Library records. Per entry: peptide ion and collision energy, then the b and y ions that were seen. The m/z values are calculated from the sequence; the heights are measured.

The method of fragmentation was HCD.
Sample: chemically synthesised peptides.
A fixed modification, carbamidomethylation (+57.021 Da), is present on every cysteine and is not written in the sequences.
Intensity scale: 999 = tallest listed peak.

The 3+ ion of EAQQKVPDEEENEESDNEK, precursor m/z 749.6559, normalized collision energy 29
147.113	200	y1
201.087	150	b2
276.155	120	y2
329.146	120	b3
390.198	280	y3
457.204	100	b4
505.225	250	y4
585.299	160	b5
592.257	959	y5
642.291	130	b11++
684.367	919	b6
721.300	999	y6
782.300	749	y13++
831.834	90	y14++
850.342	599	y7
895.882	140	y15++
964.385	869	y8
1093.428	370	y9
1154.532	150	b10
1222.471	100	y10
1351.513	80	y11
1466.540	70	y12

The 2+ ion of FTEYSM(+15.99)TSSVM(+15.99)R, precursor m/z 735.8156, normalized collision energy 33
175.119	295	y1
249.123	720	b2
322.154	213	y2
378.166	475	b3
421.223	131	y3
422.189	82	y7++
465.705	98	y8++
508.255	377	y4
541.229	65	b4
547.236	131	y9++
595.287	655	y5
696.334	999	y6
843.370	491	y7
930.402	950	y8
1093.465	573	y9
1222.508	344	y10
1323.556	33	y11

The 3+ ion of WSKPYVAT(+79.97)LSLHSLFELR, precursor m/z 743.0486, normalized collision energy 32
175.119	230	y1
274.119	280	b2
288.203	529	y2
402.214	170	b3
451.248	390	y7++
507.790	90	y8++
551.306	160	y9++
564.314	180	y4
607.848	160	y10++
677.398	290	y5
761.398	110	b6
764.430	999	y6
901.489	609	y7
913.466	779	y15++
1014.573	250	y8
1101.605	549	y9
1214.689	190	y10

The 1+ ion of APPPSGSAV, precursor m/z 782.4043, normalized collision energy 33
169.097	200	b2
266.150	100	b3
363.203	20	b4
450.235	10	b5
507.256	20	b6
517.262	140	y6
594.288	40	b7
614.314	999	y7
665.325	30	b8
711.367	400	y8

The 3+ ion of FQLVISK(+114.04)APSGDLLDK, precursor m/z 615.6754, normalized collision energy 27
147.113	50	y1
262.140	60	y2
276.134	529	b2
375.224	20	y3
389.218	250	b3
422.724	360	y8++
458.243	60	y9++
488.287	170	b4
579.312	90	y10++
601.371	70	b5
622.828	220	y11++
660.356	70	y6
679.370	300	y12++
688.403	30	b6
728.904	180	y13++
747.388	110	y7
785.446	340	y14++
844.441	999	y8
849.475	20	y15++
849.957	30	b15++
915.478	290	y9
1001.578	50	b8
1157.616	40	y10
1244.648	70	y11

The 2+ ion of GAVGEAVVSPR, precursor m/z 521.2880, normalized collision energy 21
129.066	40	b2
175.119	10	y1
228.134	360	b3
272.172	200	y2
285.156	150	b4
359.204	719	y3
379.214	10	y7++
407.725	30	y8++
414.198	220	b5
457.259	659	y9++
458.272	709	y4
485.235	260	b6
492.777	20	y10++
557.341	549	y5
584.304	350	b7
628.378	689	y6
683.372	300	b8
757.420	250	y7
770.404	90	b9
814.442	999	y8
913.510	70	y9

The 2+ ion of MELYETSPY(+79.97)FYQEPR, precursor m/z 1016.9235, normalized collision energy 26
175.119	10	y1
261.090	300	b2
272.172	170	y2
374.174	340	b3
401.214	60	y3
529.273	90	y4
537.238	80	b4
590.247	140	y8++
633.763	40	y9++
666.280	100	b5
684.287	20	y10++
692.336	80	y5
767.328	70	b6
830.340	40	y12++
839.405	60	y6
854.360	40	b7
886.882	10	y13++
1082.434	40	y7
1179.487	999	y8
1266.519	609	y9
1367.567	440	y10
1496.609	130	y11

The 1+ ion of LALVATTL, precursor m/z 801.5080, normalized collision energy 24
132.102	328	y1
185.128	197	b2
233.150	164	y2
298.213	377	b3
397.281	720	b4
405.234	213	y4
468.318	999	b5
504.303	360	y5
569.366	934	b6
670.413	835	b7

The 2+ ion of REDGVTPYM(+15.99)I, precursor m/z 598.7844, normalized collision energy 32
132.102	40	y1
279.137	330	y2
286.151	20	b2
329.661	40	b6++
378.188	50	b7++
401.178	160	b3
442.201	40	y3
458.199	60	b4
459.719	20	b8++
539.253	180	y4
557.268	210	b5
640.301	440	y5
658.315	999	b6
755.368	20	b7
918.432	639	b8
1065.467	90	b9